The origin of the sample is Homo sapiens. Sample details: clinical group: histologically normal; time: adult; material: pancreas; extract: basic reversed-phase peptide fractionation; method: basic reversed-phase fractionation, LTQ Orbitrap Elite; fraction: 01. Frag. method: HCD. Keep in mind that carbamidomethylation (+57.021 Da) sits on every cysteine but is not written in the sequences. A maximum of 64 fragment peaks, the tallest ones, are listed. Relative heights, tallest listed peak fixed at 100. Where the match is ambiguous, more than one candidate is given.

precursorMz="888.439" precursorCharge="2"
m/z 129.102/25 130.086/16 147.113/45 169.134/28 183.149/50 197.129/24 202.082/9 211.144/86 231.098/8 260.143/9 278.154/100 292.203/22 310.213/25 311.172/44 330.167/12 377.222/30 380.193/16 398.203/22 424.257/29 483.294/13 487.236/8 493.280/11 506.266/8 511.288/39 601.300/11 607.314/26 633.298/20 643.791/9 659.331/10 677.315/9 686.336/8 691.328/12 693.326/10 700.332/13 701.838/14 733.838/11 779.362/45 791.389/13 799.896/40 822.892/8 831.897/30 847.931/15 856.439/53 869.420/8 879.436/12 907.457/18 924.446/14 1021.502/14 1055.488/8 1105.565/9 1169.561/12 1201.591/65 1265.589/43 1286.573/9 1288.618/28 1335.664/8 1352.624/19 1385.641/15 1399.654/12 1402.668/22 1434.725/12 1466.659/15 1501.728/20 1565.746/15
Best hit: LPVNSPM(+15.99)NKGDTEVMK [0.99]
Molecular formula: C74H126N20O26S2
Bonds covered: 13 of 15
Source protein: Chromogranin-A (CHGA, P10645)
Position in protein: 19-34
Protein's organism: Homo sapiens
Residues the ladder does not order: P6-M7, G10-D11
Marked peaks: 278.154 (y2), 211.144 (b2), 1201.591 (y11-CH4SO), 856.439 (precursor-CH4SO^2+), 183.149 (a2), 779.362 (y7), 147.113 (y1), 311.172 (int PVN), 1265.589 (y11), 799.896 (y15-CH4SO^2+), 511.288 (b5), 377.222 (y3), 831.897 (y15^2+), 424.257 (b4), 1288.618 (y12-CH4SO), 169.134 (int PV-CO), 607.314 (y5), 129.102 (y1-H2O), 310.213 (b3), 197.129 (int PV), 1402.668 (y13-CH4SO), 398.203 (int PVNS), 292.203 (b3-H2O), 1501.728 (y14-CH4SO), 633.298 (y11^2+), 1352.624 (y12), 907.457 (y8), 130.086 (y1-NH3), 1466.659 (y13), 1565.746 (y14), 701.838 (y13-CH4SO^2+), 1021.502 (y9), 483.294 (a5), 700.332 (b13^2+), 330.167 (int TEV), 1434.725 (b14-CH4SO), 691.328 (b13-H2O^2+), 1169.561 (b11), 879.436 (precursor-H2O^2+), 1399.654 (b13), 733.838 (y13^2+), 493.280 (b5-H2O), 601.300 (y11-CH4SO^2+), 260.143 (y2-H2O), 202.082 (int NS), 1105.565 (b11-CH4SO), 231.098 (int TE), 1335.664 (b13-CH4SO), 822.892 (y15-H2O^2+), 506.266 (y4), 487.236 (int PM(+15.99)NK), 869.420 (b8)